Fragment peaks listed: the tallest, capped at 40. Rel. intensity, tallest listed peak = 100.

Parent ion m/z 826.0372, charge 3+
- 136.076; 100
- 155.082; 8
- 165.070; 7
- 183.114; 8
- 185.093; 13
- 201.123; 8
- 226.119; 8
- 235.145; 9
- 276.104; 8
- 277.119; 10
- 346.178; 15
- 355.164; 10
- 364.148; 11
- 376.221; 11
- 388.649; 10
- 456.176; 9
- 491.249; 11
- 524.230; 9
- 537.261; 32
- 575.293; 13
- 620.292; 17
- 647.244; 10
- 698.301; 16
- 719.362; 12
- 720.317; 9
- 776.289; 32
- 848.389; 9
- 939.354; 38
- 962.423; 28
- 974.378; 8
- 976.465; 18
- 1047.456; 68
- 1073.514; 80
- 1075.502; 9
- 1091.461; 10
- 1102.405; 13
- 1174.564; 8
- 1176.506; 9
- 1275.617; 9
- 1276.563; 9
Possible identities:
#1 M[Oxidation]QDQQEYYVTTPGAEVEDTQK (confidence 99%)
Mods: oxidation on M1
Elemental formula: C104H158N26O42S
Monoisotopic mass: 2475.0748 Da
Matched intensity: 64%
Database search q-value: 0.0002
Precursor neutral mass: 2475.090 Da
Residues whose order the peaks leave open: M1-Q2, D3-Q5, G13-A14, T19-K21
Identified fragments: imm Y (136.08), internal PG (155.08), internal VT-H2O (183.11), internal VT (201.12), internal PGA (226.12), b2 (276.10), internal PGAE (355.16), y3 (376.22), internal EYY (456.18), y4 (491.25), y10^2 (537.26), y5 (620.29), b5 (647.24), y6 (719.36), b6 (776.29), y7 (848.39), b7 (939.35), y9 (976.47), y10 (1073.51), b8 (1102.41), y11 (1174.56), y12 (1275.62)

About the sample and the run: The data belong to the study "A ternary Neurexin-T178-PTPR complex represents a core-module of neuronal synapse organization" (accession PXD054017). Species in the dataset: Mus musculus and Rattus norvegicus. Digestion of the proteins employed trypsin. Fragment ions were generated by HCD.